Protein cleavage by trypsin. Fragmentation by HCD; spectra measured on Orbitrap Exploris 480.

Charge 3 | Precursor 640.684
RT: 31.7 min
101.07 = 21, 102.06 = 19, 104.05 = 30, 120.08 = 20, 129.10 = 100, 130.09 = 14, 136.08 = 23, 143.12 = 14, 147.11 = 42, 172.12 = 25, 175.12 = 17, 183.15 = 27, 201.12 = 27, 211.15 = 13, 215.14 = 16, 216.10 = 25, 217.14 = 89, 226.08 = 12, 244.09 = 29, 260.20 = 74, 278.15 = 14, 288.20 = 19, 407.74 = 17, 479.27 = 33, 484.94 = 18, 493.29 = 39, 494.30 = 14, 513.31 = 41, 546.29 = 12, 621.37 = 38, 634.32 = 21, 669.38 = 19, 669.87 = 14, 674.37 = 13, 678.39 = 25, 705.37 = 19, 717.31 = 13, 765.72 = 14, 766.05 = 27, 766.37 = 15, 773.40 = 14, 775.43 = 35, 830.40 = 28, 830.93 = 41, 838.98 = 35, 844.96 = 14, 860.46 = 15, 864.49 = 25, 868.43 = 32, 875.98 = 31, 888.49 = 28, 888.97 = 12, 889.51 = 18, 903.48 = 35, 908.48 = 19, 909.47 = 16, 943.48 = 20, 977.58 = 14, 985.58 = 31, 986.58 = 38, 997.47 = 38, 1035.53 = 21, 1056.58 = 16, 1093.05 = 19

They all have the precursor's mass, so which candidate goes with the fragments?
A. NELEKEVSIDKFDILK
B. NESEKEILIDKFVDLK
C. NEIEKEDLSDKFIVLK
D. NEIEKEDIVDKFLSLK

B, namely NESEKEILIDKFVDLK. Matched fragment ions of the b and y series: 6 for A, 13 for B, 6 for C and 6 for D.

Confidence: 0.99
Annotation: 102.06 [immonium E], 120.08 [immonium F], 129.10 [y1-H2O], 130.09 [y1-NH3], 147.11 [y1], 216.10 [a2], 226.08 [b2-H2O], 244.09 [b2], 260.20 [y2], 621.37 [y5], 717.31 [b6], 773.40 [b13++], 830.40 [b7], 830.93 [b14++], 838.98 [y14++], 864.49 [y7], 903.48 [y15++], 943.48 [b8], 977.58 [y8]
Probably mixed in: IRISKTDLEGKNPLEYALQDMK (4+), giving 278.15 [y2], 634.32 [y5], 705.37 [y6], 868.43 [y7], 997.47 [y8]